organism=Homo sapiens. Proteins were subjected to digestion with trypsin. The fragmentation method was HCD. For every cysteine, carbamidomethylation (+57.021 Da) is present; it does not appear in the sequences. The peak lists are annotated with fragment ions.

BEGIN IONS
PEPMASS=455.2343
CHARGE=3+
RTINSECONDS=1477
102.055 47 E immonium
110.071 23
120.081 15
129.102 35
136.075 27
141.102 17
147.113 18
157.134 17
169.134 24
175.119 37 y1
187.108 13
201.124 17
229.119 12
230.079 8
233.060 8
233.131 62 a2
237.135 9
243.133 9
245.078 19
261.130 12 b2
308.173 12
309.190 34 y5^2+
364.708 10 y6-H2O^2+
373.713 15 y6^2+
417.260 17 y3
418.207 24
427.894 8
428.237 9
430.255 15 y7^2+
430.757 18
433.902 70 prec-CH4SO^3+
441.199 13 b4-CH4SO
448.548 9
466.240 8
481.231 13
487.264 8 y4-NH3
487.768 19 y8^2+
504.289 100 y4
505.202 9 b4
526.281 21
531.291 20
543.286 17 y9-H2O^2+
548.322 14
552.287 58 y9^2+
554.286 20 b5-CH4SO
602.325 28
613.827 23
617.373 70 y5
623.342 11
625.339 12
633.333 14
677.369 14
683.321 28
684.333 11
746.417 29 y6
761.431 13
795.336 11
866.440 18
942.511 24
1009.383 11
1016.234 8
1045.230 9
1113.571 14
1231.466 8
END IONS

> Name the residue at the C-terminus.
R (arginine).

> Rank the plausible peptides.
M[+15.9949]IEDLELSNKR
Conf.: high, 99%